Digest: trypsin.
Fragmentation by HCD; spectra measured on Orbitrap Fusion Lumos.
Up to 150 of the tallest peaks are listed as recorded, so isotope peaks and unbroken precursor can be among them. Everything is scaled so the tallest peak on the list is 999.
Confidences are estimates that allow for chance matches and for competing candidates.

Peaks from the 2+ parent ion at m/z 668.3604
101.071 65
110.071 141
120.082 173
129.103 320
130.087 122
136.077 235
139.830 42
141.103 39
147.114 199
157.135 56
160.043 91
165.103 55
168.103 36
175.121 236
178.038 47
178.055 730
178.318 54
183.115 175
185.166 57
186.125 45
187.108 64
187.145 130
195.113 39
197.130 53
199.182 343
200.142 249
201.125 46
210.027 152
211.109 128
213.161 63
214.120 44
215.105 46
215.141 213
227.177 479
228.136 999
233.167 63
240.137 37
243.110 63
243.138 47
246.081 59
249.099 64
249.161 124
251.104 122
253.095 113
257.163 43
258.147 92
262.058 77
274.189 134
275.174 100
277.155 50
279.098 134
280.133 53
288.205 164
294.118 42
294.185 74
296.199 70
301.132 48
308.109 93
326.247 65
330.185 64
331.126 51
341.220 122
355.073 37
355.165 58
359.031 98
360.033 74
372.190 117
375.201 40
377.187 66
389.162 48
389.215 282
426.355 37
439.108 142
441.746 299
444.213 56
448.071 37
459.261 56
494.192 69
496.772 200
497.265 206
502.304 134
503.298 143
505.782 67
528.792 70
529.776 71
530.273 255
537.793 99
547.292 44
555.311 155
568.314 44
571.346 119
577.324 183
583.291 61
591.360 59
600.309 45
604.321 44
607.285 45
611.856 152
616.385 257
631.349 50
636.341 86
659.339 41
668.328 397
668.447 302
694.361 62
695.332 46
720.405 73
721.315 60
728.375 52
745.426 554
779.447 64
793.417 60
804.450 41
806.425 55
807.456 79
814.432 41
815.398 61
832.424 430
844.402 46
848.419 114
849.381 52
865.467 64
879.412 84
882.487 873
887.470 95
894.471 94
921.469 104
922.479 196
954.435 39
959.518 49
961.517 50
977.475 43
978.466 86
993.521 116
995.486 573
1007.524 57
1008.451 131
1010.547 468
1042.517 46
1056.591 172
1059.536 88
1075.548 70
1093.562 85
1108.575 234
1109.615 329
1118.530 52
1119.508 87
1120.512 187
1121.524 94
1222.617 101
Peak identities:
y1 +K: 147.11
y2 +Q: 275.17
y3 +N: 389.22
y4 +I: 502.30
y5 +E: 631.35
y7 +SN: 832.42
y8 +Y: 995.49
y9 +I: 1108.58
y10 +N: 1222.62
b2 +IN: 228.14
b3 +I: 341.22
y1-H2O: 129.10
y1-NH3: 130.09
y2-H2O: 257.16
y2-NH3: 258.15
y3-NH3: 372.19
y7-NH3: 815.40
y8-H2O: 977.48
y8-NH3: 978.47
b2-NH3: 211.11
a2: 200.14
internal SNE: 331.13
internal SNEI: 444.21
internal YSNE: 494.19
Imm-Q: 101.07
Imm-Y: 136.08
Interpretation: INIYSNEINQK (90%)
Formula: C58H94N16O20 | Precursor mass error: +17.4 ppm | Matched intensity: 25% | Cleavages seen: 9 of 10 | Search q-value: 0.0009 | Residues whose order the peaks leave open: S5-N6